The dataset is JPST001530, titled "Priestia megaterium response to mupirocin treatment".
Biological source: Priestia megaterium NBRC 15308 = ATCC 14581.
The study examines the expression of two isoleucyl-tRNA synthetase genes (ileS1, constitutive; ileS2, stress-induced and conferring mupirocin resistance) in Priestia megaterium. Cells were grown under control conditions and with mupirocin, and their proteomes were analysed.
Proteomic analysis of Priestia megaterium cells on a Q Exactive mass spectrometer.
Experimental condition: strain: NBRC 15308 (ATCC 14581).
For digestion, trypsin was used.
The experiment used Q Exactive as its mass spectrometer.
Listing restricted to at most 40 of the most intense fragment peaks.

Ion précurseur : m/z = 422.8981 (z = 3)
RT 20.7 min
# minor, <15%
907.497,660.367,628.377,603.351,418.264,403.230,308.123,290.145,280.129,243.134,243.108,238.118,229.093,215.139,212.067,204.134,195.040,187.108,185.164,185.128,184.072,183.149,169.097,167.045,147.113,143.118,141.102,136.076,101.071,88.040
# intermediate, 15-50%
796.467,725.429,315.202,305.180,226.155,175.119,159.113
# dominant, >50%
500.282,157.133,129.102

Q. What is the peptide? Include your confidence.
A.
  NNLEAPKPIDR (near certain)

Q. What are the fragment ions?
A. 88.040: D immonium, 175.119: y1, 212.067: b2-NH3, 229.093: b2, 290.145: y2, 403.230: y3, 500.282: y4, 628.377: y5, 725.429: y6, 796.467: y7, 907.497: y8-H2O